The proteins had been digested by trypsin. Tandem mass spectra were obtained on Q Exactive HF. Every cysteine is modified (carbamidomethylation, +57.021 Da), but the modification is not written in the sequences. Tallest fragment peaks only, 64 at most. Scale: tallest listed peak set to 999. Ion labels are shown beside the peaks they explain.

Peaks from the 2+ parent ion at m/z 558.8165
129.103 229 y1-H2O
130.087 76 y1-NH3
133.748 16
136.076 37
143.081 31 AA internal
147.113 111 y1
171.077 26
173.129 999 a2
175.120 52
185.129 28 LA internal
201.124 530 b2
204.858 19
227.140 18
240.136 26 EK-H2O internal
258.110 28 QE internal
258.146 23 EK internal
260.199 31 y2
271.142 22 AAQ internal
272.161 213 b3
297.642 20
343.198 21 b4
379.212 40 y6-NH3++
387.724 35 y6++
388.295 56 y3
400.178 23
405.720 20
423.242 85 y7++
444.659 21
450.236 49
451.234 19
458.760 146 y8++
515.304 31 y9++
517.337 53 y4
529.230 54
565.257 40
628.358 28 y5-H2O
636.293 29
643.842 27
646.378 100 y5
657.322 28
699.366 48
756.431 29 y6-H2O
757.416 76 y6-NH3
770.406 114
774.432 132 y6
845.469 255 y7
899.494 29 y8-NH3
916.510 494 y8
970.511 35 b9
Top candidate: SLAAQEEKIK - 0.99
Elemental formula: C48H85N13O17
Monoisotopic mass: 1115.6186 Da
Residues whose order the peaks leave open: none